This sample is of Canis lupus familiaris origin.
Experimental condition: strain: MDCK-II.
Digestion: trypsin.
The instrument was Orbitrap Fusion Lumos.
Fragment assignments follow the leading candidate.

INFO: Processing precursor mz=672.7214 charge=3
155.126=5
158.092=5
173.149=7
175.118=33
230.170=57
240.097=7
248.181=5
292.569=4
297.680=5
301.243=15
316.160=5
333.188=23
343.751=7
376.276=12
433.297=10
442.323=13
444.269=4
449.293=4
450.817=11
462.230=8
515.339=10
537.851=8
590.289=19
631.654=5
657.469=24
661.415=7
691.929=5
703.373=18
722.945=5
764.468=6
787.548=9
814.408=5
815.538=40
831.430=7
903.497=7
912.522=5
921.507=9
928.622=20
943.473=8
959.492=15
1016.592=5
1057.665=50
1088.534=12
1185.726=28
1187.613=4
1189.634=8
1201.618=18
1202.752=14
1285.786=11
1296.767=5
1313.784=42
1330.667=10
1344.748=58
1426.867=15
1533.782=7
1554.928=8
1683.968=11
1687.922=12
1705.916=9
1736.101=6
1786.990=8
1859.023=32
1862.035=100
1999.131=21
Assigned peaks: {"175.118": "y1 +R", "333.188": "y3 +SA", "462.230": "y4 +E", "590.289": "y5 +Q", "703.373": "y6 +L", "831.430": "y7 +Q", "959.492": "y8 +Q", "1088.534": "y9 +E", "1201.618": "y10 +L", "1330.667": "y11 +E", "1687.922": "y12 +K[TMT6plex]", "343.751": "b2++ +[TMT6plex]-VK[TMT6plex]", "815.538": "b3 +E", "928.622": "b4 +L", "1057.665": "b5 +E", "1185.726": "b6 +Q", "1313.784": "b7 +Q", "1426.867": "b8 +L", "1554.928": "b9 +Q", "1683.968": "b10 +E", "158.092": "y1-NH3", "316.160": "y3-NH3", "814.408": "y7-NH3", "1296.767": "b7-NH3", "912.522": "b12-H2O++", "301.243": "a1", "787.548": "a3", "1285.786": "a7", "230.170": "intact tag"}
Likeliest peptide: [TMT6plex]-VK[TMT6plex]ELEQQLQESAR, probability 99%
Mods: a TMT 6/10/11-plex tag on the N-terminus and a TMT 6/10/11-plex tag on K2 | Mass error: +0.3 ppm | Backbone bonds with an ion: 11 of 12 | Observed mass: 2015.142 Da | Order taken from the database: S11-A12